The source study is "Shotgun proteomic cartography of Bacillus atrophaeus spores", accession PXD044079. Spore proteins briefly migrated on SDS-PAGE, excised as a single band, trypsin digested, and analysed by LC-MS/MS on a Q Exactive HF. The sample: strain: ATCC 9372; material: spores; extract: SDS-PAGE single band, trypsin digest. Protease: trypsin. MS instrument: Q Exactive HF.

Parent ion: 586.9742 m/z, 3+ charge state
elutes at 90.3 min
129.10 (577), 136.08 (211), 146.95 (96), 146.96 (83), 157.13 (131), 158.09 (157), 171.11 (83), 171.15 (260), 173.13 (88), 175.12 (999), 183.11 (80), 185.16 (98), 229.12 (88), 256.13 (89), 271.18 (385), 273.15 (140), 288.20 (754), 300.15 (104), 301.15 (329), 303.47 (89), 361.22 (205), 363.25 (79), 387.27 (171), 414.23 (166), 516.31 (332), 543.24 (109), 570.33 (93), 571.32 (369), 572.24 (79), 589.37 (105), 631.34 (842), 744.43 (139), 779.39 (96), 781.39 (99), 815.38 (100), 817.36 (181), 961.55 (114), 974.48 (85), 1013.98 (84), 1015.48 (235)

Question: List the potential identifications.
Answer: VVKLETDDDLDEVLR 99%

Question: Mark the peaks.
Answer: 175.12 is y1; 631.34 is y5; 288.20 is y2; 271.18 is y2-17; 516.31 is y4; 171.15 is a2; 1015.48 is b9; 387.27 is y3; 158.09 is y1-17; 744.43 is y6; 229.12 is int DL; 974.48 is y8

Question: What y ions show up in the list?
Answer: y1, y2, y3, y4, y5, y6 and y8.

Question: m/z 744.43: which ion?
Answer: That peak, m/z 744.43, is y6: the last 6 residues (LDEVLR), charge 1+.

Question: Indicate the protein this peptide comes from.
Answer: Acetyltransferase (BATR1942_16980, A0ABM5M292), residues 4 to 18.